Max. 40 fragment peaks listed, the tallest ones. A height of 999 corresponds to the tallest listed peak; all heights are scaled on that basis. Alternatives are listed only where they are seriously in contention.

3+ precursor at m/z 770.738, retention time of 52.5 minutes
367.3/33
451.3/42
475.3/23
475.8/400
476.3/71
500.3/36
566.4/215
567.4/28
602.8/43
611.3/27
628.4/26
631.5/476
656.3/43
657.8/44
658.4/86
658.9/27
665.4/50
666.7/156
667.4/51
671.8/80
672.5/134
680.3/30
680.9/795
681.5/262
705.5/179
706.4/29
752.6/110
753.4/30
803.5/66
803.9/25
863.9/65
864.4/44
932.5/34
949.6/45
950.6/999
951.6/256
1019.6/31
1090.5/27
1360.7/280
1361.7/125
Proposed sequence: [TMTpro]-ASQNPGC[Carbamidomethyl]ANGVPTSVDK[TMTpro]
ID confidence: confident
Chemical formula: C84[13C]14H162N24[15N]4O33S | Matched intensity: 78% | Cleavages seen: 10 of 16 | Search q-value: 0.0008 | Protein match: Amine oxidase (KY5_6313, A0A291QHY4) | Protein positions: 357-373 | Neutral mass: 2309.192 Da | Cleavage: one end was not made by the enzyme | Stretches of unproven order: A1-N4, P5-C7, P12-T13
Assignments:
367.3/33 [unassigned]
451.3/42 [y1]
475.3/23 [unassigned]
475.8/400 [y6 2+]
476.3/71 [unassigned]
500.3/36 [unassigned]
566.4/215 [y2]
567.4/28 [y2 isotope]
602.8/43 [b9 2+]
611.3/27 [unassigned]
628.4/26 [unassigned]
631.5/476 [b10 2+]
656.3/43 [unassigned]
657.8/44 [unassigned]
658.4/86 [unassigned]
658.9/27 [unassigned]
665.4/50 [y3]
666.7/156 [unassigned]
667.4/51 [unassigned]
671.8/80 [b11-H2O 2+]
672.5/134 [unassigned]
680.3/30 [unassigned]
680.9/795 [b11 2+]
681.5/262 [unassigned]
705.5/179 [b4]
706.4/29 [b4 isotope]
752.6/110 [y4]
753.4/30 [unassigned]
803.5/66 [y13 2+]
803.9/25 [unassigned]
863.9/65 [b15-H2O 2+]
864.4/44 [unassigned]
932.5/34 [y6-H2O]
949.6/45 [unassigned]
950.6/999 [y6]
951.6/256 [y6 isotope]
1019.6/31 [b7]
1090.5/27 [b8]
1360.7/280 [b11]
1361.7/125 [b11 isotope]

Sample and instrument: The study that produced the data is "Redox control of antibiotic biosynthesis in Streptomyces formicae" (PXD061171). The sample derives from Streptomyces formicae. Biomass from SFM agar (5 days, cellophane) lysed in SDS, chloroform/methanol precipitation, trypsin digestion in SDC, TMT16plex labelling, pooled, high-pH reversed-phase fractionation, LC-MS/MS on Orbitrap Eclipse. Sample conditions: material: whole-cell biomass; medium: SFM agar; time: 5 days growth. Protease: trypsin. Setup: Orbitrap Eclipse, CID. MS2 resolution: low (0.5 m/z tolerance).